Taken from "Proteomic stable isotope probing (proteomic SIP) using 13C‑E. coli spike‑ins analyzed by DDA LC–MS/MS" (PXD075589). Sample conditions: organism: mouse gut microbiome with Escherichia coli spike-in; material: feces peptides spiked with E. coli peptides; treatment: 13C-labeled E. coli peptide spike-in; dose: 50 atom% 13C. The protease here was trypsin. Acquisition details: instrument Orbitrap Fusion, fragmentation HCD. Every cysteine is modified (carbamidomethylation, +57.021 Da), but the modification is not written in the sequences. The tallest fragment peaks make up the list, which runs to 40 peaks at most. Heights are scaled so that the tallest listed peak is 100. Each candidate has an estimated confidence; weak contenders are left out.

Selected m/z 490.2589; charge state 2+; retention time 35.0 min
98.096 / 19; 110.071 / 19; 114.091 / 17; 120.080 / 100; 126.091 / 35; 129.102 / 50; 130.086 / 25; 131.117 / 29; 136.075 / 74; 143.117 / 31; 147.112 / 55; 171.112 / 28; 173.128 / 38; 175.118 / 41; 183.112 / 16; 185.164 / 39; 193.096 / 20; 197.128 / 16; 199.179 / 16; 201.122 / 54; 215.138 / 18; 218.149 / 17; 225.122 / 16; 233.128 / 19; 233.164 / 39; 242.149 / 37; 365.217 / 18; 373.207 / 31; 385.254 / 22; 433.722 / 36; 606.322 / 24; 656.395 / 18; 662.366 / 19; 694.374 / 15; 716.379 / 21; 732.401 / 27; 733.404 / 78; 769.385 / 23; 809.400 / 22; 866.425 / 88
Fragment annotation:
120.08,immonium F
129.10,y1-18
130.09,y1-17
143.12,a2
147.11,y1
171.11,b2
201.12,y2-17
218.15,y2
365.22,y3
694.37,y6
809.40,y7
866.43,y8
Potential peptides:
* LGDTDLFAK | confident
Mods: none
Molecular formula: C44H70N10O15
Theoretical neutral mass: 978.5022 Da
Precursor error: +1.1 ppm
Intensity explained: 39%
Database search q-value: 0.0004